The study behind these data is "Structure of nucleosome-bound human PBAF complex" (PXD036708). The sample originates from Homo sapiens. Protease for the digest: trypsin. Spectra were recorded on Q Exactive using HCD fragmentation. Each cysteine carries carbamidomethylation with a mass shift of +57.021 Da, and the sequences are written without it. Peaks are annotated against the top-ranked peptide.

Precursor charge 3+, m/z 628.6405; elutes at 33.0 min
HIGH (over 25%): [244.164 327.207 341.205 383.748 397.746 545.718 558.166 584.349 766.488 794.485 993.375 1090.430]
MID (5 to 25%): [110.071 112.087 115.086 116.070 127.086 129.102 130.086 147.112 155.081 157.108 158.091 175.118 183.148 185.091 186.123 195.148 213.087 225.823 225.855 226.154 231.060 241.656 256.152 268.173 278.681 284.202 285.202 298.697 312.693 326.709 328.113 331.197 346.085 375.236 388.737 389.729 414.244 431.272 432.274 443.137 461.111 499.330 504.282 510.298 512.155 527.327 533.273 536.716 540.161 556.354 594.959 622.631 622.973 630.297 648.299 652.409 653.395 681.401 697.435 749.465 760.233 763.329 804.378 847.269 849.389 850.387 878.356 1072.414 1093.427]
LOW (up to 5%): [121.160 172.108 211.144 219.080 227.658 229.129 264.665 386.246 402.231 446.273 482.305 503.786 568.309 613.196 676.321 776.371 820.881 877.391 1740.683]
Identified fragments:
- 112.087: imm(R-NH3)
- 127.086: int. GP-CO
- 129.102: y1-H2O
- 130.086: y1-NH3
- 147.112: y1
- 155.081: int. GP
- 183.148: int. PL-CO
- 185.091: int. SP
- 211.144: int. PL
- 213.087: int. PD
- 226.154: y2-H2O
- 231.060: int. DD
- 244.164: y2
- 268.173: b2-NH3
- 285.202: b2
- 328.113: int. PDD
- 331.197: y3
- 341.205: b6++
- 346.085: int. DDD
- 386.246: a3
- 388.737: b7-H2O++
- 397.746: b7++
- 402.231: y4
- 414.244: b3
- 443.137: int. PDDD
- 446.273: b8++
- 461.111: int. DDDD
- 499.330: a4
- 503.786: b9++
- 510.298: b4-NH3
- 527.327: b4
- 533.273: y5
- 536.716: y10-H2O++
- 545.718: y10++
- 556.354: a5
- 558.166: int. PDDDD
- 584.349: b5
- 622.631: parent-H2O+++
- 648.299: y6
- 676.321: b12++
- 681.401: b6
- 763.329: y7
- 766.488: a7
- 794.485: b7
- 820.881: b15++
- 878.356: y8
- 993.375: y9
- 1072.414: y10-H2O
- 1090.430: y10
ID: RKELGPLPDDDDMASPK
Conf.: 0.99
Chemical formula: C79H130N22O29S
Share of listed intensity explained: 63%
Protein: Protein polybromo-1 (PBRM1, Q86U86)
Species: Homo sapiens
Neutral mass: 1882.900 Da